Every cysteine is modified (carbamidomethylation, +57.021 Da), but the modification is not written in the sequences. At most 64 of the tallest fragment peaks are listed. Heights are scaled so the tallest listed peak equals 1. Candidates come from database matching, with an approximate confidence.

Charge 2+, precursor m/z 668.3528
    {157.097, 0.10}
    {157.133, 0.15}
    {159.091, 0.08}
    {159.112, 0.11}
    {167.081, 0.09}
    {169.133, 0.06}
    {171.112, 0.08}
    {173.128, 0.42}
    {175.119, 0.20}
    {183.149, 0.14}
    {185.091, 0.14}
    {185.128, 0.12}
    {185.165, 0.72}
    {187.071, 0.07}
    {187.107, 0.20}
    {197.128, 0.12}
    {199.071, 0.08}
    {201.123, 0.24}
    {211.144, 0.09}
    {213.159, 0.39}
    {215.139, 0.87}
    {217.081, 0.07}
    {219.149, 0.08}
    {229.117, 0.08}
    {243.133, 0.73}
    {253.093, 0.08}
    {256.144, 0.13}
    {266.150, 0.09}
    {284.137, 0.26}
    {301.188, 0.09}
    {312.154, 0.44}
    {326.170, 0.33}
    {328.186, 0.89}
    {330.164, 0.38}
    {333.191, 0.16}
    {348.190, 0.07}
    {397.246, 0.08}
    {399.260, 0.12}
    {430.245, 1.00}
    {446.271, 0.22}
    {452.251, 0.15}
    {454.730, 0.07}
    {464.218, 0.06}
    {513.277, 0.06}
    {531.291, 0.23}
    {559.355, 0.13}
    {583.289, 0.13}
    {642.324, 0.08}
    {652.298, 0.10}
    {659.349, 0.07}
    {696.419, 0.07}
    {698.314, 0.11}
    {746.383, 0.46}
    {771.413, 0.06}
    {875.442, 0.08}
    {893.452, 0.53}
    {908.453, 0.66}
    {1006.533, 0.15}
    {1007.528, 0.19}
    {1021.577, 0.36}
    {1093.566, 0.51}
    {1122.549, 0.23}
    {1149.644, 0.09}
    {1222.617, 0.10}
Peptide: LESLFSQTPWK
Certainty: very strong
Molecular formula: C63H94N14O18
Monoisotopic mass: 1334.6871 Da
Bond coverage: 9 of 10
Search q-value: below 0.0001
Protein's organism: Ruegeria pomeroyi
Precursor neutral mass: 1334.691 Da
Order not fixed by the main ion series: W10-K11
Fragment assignments:
159.091  W immonium
173.128  SL-CO internal
199.071  ES-H2O internal
201.123  SL internal
215.139  a2
217.081  ES internal
243.133  b2
256.144  PW-CO internal
284.137  PW internal
312.154  b3-H2O
330.164  b3
333.191  y2
348.190  SLF internal
430.245  y3
513.277  y4-H2O
531.291  y4
642.324  y5-NH3
659.349  y5
746.383  y6
875.442  y7-H2O
893.452  y7
1006.533  y8
1007.528  y8 13C
1093.566  y9
1222.617  y10
Probably mixed in: IPSVFVMTHDSIGLGEDGPTHQPVEHLAISR/5 at m/z 668.74, with y1 175.119, b2 211.144, b4 397.246, y4 446.271, y5 559.355, y9 1021.577

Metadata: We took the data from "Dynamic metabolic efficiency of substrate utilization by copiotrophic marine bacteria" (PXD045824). Species in the dataset: Alteromonas macleodii and Ruegeria pomeroyi DSS-3. Sample conditions: strain: DSS-3; material: cells; medium: acetate. Enzyme used for proteolysis: trypsin. The instrument was Orbitrap Fusion.